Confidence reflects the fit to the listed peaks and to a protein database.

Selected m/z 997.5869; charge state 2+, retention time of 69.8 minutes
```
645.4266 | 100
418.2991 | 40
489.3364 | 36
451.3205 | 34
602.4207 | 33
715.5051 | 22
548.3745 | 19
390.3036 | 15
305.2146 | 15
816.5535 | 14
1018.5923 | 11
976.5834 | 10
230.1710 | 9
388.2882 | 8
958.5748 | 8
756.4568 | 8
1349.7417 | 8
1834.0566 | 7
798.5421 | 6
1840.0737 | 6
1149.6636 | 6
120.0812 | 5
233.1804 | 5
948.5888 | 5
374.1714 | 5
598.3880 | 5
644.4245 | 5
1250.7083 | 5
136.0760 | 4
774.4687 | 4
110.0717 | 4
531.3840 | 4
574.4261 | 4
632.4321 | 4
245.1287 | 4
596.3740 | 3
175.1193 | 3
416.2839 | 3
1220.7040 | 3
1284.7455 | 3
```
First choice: [TMTpro]-IAILTC[Carbamidomethyl]PFEPPK[TMTpro]
ID confidence: 0.99
Alternative assignments: none in contention
Modifications: a TMTpro tag on the N-terminus, carbamidomethylation on C6 and a TMTpro tag on K12
Chemical formula: C81[13C]14H154N16[15N]4O23S
Mass error: +1.3 ppm
Bond coverage: 10 of 11
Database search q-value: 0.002
Source protein: T-complex protein 1 subunit epsilon (CCT5, P48643)
Organism: Homo sapiens
Peaks accounted for: 451.32 is y1, 548.37 is y2, 645.43 is y3, 774.47 is y4, 1018.59 is y6, 418.30 is b1, 489.34 is b2, 602.42 is b3, 715.51 is b4, 816.55 is b5, 976.58 is b6, 1220.70 is b8, 1349.74 is b9, 756.46 is y4-H2O, 798.54 is b5-H2O, 958.57 is b6-H2O, 390.30 is a1, 574.43 is a3, 948.59 is a6, 245.13 is int. PF, 374.17 is int. PFE, 120.08 is immonium F, 305.21 is tag ion

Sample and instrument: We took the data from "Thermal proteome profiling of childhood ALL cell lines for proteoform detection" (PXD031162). The specimen is from Homo sapiens. Sample conditions: material: cells; health: childhood B cell precursor acute lymphoblastic leukemia; extract: soluble protein after heat treatment; fraction: 55. Proteins were subjected to digestion with trypsin. MS2 spectra: HCD, acquired on Q Exactive HF.